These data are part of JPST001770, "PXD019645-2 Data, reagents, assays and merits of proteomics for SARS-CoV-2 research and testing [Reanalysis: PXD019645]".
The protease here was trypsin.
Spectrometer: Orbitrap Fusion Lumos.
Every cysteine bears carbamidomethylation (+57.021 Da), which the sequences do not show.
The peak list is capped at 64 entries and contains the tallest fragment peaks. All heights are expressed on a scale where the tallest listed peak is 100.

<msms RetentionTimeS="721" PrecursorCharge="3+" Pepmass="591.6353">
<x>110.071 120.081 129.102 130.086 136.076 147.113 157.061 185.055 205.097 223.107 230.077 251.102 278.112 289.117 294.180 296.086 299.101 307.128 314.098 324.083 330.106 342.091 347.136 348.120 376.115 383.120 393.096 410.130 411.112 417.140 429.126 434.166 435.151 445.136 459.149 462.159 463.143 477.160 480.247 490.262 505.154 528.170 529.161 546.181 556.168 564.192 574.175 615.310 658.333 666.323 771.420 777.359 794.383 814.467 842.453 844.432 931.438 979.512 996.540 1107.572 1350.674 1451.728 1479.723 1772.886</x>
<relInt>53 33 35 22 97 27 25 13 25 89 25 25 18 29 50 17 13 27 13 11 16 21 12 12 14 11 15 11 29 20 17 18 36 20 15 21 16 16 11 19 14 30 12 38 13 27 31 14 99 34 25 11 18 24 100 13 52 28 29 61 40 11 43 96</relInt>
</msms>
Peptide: RCILDLAHQWGEFK
Posterior probability: 99%
PTMs: only the fixed ones | Monoisotopic mass: 1771.8828 Da | Share of listed intensity explained: 47% | Bond coverage: 9 of 13 | Measured neutral mass: 1771.884 Da | Order not shown by the fragments: R1-D5
Interpreted peaks: H immonium (110.071), F immonium (120.081), y(1)-18 (129.102), y(1)-17 (130.086), y(1) (147.113), y(2) (294.180), y(4) (480.247), b(8)^2+ (490.262), b(5) (658.333), y(5) (666.323), b(6) (771.420), y(6)-17 (777.359), y(6) (794.383), b(7) (842.453), y(7) (931.438), b(8) (979.512), b(9) (1107.572), b(11) (1350.674), a(12) (1451.728), b(12) (1479.723), precursor (1772.886)